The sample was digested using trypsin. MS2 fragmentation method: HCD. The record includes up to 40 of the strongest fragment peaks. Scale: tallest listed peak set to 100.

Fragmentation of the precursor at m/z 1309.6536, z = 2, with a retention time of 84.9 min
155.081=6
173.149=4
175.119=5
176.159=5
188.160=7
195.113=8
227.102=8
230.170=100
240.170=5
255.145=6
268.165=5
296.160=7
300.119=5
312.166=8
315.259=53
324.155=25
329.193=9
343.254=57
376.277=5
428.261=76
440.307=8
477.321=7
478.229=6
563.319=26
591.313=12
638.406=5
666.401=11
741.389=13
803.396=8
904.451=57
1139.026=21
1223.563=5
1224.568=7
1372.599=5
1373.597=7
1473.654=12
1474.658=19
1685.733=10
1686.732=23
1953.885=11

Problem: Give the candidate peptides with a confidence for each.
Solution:
#1 [TMT6plex]-LPPEPGLPDSYGFDYPTDVGPR 99%

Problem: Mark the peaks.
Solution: 155.081 int PG, 175.119 y1, 195.113 int PP, 227.102 int PE, 230.170 intact tag, 255.145 y2-NH3, 268.165 int PGL, 300.119 int PDS, 312.166 y3-NH3, 315.259 a1, 324.155 int PPE, 329.193 y3, 343.254 b1, 428.261 y4, 440.307 b2, 478.229 int PPEPG, 591.313 int PPEPGL, 638.406 a4, 666.401 b4, 741.389 y7, 904.451 y8, 1223.563 y11, 1224.568 y11 M+1, 1473.654 y13, 1474.658 y13 M+1, 1685.733 y15

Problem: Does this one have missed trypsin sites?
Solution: None were missed.

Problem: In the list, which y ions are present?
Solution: y1, y3, y4, y7, y8, y11, y13 and y15.

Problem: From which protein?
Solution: Ribonucleoprotein PTB-binding 1 (Raver1, Q9CW46, Mus musculus), residues 583 to 604 (other genes whose proteins hold it: 1).